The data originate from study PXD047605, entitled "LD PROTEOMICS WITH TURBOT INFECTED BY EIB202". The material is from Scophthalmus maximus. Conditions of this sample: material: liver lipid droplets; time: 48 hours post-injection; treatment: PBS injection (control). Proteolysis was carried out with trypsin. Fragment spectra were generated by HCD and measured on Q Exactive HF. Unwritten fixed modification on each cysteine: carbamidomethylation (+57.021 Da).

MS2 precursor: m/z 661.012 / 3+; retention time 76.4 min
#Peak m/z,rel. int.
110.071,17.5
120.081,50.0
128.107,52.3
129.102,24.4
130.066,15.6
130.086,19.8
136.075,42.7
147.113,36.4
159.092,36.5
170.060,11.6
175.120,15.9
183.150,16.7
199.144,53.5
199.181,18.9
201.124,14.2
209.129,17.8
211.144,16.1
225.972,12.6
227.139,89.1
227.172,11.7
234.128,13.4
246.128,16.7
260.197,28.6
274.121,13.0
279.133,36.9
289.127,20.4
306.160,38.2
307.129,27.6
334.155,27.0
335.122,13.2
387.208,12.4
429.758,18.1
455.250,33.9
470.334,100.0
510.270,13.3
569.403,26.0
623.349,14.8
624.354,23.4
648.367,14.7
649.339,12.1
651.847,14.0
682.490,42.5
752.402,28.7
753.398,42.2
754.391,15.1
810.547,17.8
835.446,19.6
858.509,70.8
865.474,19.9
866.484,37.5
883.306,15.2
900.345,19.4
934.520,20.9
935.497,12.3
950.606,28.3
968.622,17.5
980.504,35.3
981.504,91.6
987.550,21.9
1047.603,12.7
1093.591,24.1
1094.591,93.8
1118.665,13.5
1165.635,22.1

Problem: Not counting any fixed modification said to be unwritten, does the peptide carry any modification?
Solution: The answer is no.

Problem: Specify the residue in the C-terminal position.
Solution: It is lysine (K).

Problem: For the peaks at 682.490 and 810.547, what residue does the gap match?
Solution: They sit 128.057 apart, and that matches glutamine (Q) (residue mass 128.059).

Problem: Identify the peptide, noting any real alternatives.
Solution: WFYCENLGTQLVPIIK
Confidence in the match: 99%

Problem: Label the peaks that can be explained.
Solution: immonium F 120.08, y1-18 129.10, y1-17 130.09, immonium Y 136.08, y1 147.11, immonium W 159.09, y2 260.20, a2 306.16, b2 334.16, y4 470.33, y5 569.40, y6 682.49, y7 810.55, b6-17 883.31, b6 900.35, y9-18 950.61, y9 968.62

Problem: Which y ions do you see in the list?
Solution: y1, y2, y4, y5, y6, y7 and y9.